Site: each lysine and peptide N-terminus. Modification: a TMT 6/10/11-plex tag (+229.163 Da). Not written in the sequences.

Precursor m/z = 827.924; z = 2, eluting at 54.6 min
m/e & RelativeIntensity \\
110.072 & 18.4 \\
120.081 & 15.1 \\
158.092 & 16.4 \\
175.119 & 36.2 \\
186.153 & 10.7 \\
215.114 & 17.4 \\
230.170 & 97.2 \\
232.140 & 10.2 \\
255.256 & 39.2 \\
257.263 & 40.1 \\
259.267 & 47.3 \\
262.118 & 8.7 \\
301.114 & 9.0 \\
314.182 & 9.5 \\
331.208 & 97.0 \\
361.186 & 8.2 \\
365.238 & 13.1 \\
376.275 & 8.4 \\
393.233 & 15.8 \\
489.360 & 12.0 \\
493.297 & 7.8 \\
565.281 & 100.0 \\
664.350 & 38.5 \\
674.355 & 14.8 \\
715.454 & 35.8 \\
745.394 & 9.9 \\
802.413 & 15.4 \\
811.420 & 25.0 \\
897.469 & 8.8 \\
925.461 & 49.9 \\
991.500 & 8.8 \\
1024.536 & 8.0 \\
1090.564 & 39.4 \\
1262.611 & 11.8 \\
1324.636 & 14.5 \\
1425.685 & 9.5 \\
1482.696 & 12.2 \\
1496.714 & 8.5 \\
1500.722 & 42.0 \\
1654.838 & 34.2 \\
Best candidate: YGDVFNVQGDVGR, probability 0.99
Modified residues: only the fixed ones
Formula: C70[13C]4H112N19[15N]O23
Explained intensity: 68%
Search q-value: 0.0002
Source protein: SMP domain-containing protein (KIW84_063984, A0A9D5A5J4)
Protein positions: 14-26
Protein's organism: Pisum sativum
Peak labels: y1 (175.119), y2 (232.140), y3 (331.208), y9 (991.500), y10 (1090.564), y12 (1262.611), b1 (393.233), b3 (565.281), b4 (664.350), b5 (811.420), b6 (925.461), b7 (1024.536), b10 (1324.636), y1-NH3 (158.092), y2-NH3 (215.114), y3-NH3 (314.182), a1 (365.238), a6 (897.469), prec (1654.838), internal FN (262.118), internal QGD (301.114), internal VFN (361.186), Imm-F (120.081), tag ion (230.170)

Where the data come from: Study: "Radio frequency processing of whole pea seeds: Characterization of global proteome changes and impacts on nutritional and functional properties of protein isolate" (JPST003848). The origin of the sample is Lathyrus oleraceus subsp. oleraceus. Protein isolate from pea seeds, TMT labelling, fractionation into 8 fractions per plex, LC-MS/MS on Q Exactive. Sample details: material: seed protein isolate. For digestion, trypsin was used. Instrument: Q Exactive.